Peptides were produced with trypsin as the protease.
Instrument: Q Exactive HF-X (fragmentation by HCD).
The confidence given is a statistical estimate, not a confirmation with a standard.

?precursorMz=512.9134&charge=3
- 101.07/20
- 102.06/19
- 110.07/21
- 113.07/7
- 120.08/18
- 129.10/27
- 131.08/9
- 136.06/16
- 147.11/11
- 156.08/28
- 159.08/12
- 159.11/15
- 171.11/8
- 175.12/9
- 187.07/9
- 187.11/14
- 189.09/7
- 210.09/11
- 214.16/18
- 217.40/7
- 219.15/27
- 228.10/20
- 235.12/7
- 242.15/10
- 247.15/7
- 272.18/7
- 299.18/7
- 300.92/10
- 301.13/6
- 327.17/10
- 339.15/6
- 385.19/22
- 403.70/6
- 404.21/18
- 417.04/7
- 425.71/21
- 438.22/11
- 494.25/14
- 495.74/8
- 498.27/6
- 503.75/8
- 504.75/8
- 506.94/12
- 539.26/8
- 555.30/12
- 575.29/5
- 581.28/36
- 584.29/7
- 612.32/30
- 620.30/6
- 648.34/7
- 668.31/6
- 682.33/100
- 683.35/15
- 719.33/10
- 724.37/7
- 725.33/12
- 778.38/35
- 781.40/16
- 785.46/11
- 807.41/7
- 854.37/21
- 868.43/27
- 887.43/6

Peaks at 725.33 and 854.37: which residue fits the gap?
Observed 129.04, residue mass 129.04, matched to glutamate (E).

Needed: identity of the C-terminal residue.
The residue is histidine (H).

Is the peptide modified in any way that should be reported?
Nope.

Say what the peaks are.
- y1, 156.08
- y3, 385.19
- y4, 498.27
- y5, 555.30
- y6, 612.32
- y7, 683.35
- b3, 339.15
- b4, 438.22
- b5, 539.26
- b6, 668.31
- b7, 725.33
- b8, 854.37
- b14-H2O++, 682.33
- int. AGGI, 299.18
- Imm-Q, 101.07
- Imm-E, 102.06
- Imm-H, 110.07

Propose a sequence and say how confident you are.
NSHVTEGEAGGITQH (confidence 99%)

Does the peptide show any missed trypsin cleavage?
None.

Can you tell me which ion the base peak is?
m/z 682.33 = b14-H2O++; the first 14 residues (NSHVTEGEAGGITQ), charge 2+ after loss of water.

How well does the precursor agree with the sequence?
Error +14.2 ppm vs. calculated m/z 512.9061.